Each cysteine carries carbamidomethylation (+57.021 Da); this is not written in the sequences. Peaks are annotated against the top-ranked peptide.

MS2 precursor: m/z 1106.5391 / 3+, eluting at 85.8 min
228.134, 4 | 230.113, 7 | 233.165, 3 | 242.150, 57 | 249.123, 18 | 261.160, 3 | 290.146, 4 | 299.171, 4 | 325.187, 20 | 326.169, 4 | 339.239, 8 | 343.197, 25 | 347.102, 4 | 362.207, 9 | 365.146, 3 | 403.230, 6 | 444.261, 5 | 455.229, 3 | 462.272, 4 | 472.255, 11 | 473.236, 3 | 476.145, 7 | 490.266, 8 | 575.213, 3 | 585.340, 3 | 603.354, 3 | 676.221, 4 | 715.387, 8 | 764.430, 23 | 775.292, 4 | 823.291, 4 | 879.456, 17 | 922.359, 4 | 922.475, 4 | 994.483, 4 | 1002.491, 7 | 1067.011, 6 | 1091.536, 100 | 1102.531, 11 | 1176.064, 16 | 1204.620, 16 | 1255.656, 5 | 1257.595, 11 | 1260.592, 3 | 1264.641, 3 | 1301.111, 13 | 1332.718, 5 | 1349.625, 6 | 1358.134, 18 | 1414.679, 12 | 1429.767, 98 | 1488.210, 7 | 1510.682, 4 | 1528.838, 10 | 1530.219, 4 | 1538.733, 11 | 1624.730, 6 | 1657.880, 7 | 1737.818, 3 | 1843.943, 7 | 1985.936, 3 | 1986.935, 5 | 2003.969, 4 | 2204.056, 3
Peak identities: y2 = 290.146; y3 = 403.230; y6 = 764.430; y7 = 879.456; y8 = 994.483; y9 = 1091.536; y10 = 1204.620; y11 = 1332.718; y12 = 1429.767; y12 2+ = 715.387; y13 = 1528.838; y14 = 1657.880; y16 = 1843.943; y16 2+ = 922.475; y17 = 2003.969; y17 2+ = 1002.491; y18 2+ = 1067.011; y19 = 2204.056; y19 2+ = 1102.531; y20 2+ = 1176.064; y21 2+ = 1257.595; y22 2+ = 1301.111; y23 2+ = 1358.134; y24 2+ = 1414.679; y25 2+ = 1488.210; y26 2+ = 1538.733; b2 = 242.150; b3 = 343.197; b4 = 490.266; b5 = 603.354; y17-NH3 = 1986.935; y23-NH3 2+ = 1349.625; y26-NH3 2+ = 1530.219; b3-H2O = 325.187; b3-NH3 = 326.169; b4-H2O = 472.255; b4-NH3 = 473.236; b5-H2O = 585.340; a4 = 462.272; internal-LN = 228.134; internal-QT = 230.113; internal-FL-CO = 233.165; internal-TF = 249.123; internal-FL = 261.160; internal-PKI = 339.239; internal-ECG = 347.102; internal-TFL = 362.207; internal-NSY = 365.146; internal-ECGE = 476.145
Interpretation: LQTFLNSYFAECGEEVPKIPDDTFILDR, confident, 99%
Modified residues: only the fixed ones | Formula: C150H225N35O48S | Theoretical neutral mass: 3316.5962 Da | Precursor mass error: -0.2 ppm | Measured neutral mass: 3316.595 Da | Order taken from the database: L1-Q2, G13-E14, T23-I25, D27-R28

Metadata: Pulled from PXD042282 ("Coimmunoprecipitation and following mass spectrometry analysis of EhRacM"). The sample was obtained from Entamoeba histolytica HM-1:IMSS. Conditions of this sample: strain: HM-1:IMSS; material: trophozoites; genotype: HA-EhRacM overexpression; treatment: DSP crosslinking; medium: BIS medium; extract: anti-HA co-immunoprecipitation eluate. Digest: trypsin. Instrument for these spectra: Orbitrap Fusion Lumos.